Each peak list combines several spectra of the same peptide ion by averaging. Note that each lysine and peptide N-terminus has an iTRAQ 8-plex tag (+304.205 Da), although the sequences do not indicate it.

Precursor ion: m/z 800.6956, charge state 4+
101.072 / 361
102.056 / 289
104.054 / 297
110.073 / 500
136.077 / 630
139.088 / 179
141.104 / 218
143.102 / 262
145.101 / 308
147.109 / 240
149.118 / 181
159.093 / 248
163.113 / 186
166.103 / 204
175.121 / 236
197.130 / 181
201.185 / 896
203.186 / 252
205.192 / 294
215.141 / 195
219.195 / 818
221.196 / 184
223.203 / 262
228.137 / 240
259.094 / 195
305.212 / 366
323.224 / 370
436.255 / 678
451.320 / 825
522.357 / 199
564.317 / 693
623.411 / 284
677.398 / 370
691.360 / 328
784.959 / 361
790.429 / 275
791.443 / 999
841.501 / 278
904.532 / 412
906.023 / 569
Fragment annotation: 451.320 y1 +K, 522.357 y2 +A, 623.411 y3 +T, 784.959 y11++, 841.501 y12++ +I, 906.023 y13++ +E, 436.255 b1 +M, 564.317 b2 +Q, 677.398 b3 +L, 791.443 b4 +N, 904.532 b5 +I, 197.130 internal IT-H2O, 215.141 internal IT, 228.137 internal LN, 101.072 imm Q, 102.056 imm E, 104.054 imm M, 305.212 whole tag
Leading candidate: MQLNITGNNVEITEALREFVTAK
ID confidence: very high
Share of listed intensity explained: 51%; Bond coverage: 11 of 22; Source protein: Ribosome hibernation promoting factor (hpf, P0AFX0); Protein positions: 1-23; Stretches of unproven order: T6-V10, T13-V20

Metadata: The biological material was derived from Escherichia coli. The method of fragmentation was HCD.